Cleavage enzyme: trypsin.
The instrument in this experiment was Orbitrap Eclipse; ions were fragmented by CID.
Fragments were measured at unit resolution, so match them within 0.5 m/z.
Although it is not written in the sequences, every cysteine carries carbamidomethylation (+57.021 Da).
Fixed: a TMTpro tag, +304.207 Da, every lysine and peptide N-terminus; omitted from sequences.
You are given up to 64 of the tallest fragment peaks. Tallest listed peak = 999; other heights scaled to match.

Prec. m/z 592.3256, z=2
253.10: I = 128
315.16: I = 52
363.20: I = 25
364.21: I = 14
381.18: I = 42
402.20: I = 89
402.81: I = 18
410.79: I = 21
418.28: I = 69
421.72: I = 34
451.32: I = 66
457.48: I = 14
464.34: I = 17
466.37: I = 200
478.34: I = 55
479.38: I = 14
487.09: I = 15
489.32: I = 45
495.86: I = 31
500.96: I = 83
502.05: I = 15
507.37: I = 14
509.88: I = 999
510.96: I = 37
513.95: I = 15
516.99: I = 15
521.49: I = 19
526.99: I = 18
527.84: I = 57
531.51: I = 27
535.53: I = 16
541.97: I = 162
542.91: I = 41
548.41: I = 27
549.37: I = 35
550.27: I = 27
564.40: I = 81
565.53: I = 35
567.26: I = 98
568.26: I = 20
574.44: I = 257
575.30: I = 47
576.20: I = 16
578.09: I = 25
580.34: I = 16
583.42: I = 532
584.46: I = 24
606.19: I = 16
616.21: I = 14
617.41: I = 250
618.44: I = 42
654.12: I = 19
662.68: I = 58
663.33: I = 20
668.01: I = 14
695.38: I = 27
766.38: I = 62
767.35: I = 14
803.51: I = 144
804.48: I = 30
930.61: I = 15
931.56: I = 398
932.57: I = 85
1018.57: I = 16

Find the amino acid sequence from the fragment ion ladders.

The precursor's neutral mass is 1182.637 Da, given m/z 592.3256 and charge 2+.

y series, read from the C-terminus, beginning at water plus a proton (19.018):
y2 253.10: +234.08 = a mass that would fit A + Y, or F + S, or H + P, or M(+15.99) + S
y3 381.18: +128.08 = Q
y4 567.26: +186.08 = W
y5 695.38: +128.12 = Q
y6 766.38: +71.00 = A
Intact peptide (MH+) less the final y ion: 417.26 = L/I with the terminal +304.21

Series: b; read from: N-terminus; start: a proton (1.007):
b1 418.28: +417.27 = L/I with the terminal +304.21
b2 489.32: +71.04 = A
b3 617.41: +128.09 = Q
b4 803.51: +186.10 = W
b5 931.56: +128.05 = Q
b6 1018.57: +87.01 = S
Remaining mass between the last b ion and MH+ - H2O: 147.06 = F

The matched peptide reads IAQWQSF and has a calculated mass of 1182.636 Da. The mass differences alone cannot distinguish L from I.

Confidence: 0.99
What each peak is: 253.10 y2, 381.18 y3, 567.26 y4, 695.38 y5, 766.38 y6, 418.28 b1, 489.32 b2, 617.41 b3, 803.51 b4, 931.56 b5, 1018.57 b6, 363.20 y3-H2O, 549.37 y4-H2O, 583.42 precursor-H2O 2+, 568.26 y4 M+1, 618.44 b3 M+1, 767.35 y6 M+1, 804.48 b4 M+1, 932.57 b5 M+1